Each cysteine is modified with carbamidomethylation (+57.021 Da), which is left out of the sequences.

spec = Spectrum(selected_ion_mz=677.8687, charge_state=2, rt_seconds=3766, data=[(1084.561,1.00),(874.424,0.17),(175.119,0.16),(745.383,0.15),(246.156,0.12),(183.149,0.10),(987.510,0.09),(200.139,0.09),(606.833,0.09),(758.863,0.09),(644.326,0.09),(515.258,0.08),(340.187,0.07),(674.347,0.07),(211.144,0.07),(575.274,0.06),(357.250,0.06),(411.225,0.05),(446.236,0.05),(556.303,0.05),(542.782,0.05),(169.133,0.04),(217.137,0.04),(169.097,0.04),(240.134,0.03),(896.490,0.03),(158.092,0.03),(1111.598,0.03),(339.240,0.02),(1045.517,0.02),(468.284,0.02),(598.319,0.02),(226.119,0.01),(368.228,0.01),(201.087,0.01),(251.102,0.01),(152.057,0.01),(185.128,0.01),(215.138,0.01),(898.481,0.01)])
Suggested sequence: AAKPLEAVEAEAR
Est. probability: 0.99
Other possibilities: none close
Formula: C58H99N17O20 | Intensity explained: 79% | Cleavages seen: 10 of 12 | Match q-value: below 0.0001 | Protein match: Indole-3-glycerol phosphate synthase (trpC, Q5LRH7) | Measured neutral mass: 1353.723 Da
Fragment matches: 175.119 -> y1 +R, 246.156 -> y2 +A, 446.236 -> y4 +AE, 575.274 -> y5 +E, 674.347 -> y6 +V, 745.383 -> y7 +A, 874.424 -> y8 +E, 987.510 -> y9 +L, 1084.561 -> y10 +P, 542.782 -> y10++, 606.833 -> y11++ +K, 368.228 -> b4, 158.092 -> y1-NH3, 598.319 -> y11-NH3++, 183.149 -> PL-CO internal, 200.139 -> AK internal, 201.087 -> EA internal, 211.144 -> PL internal, 339.240 -> KPL internal, 340.187 -> PLE internal, 411.225 -> PLEA internal, 468.284 -> KPLE internal

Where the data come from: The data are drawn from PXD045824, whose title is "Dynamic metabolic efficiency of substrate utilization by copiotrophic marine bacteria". The study covers Alteromonas macleodii and Ruegeria pomeroyi DSS-3. Sample details: strain: DSS-3; material: cells; medium: acetate. Digestion enzyme: trypsin. The instrument was Orbitrap Fusion.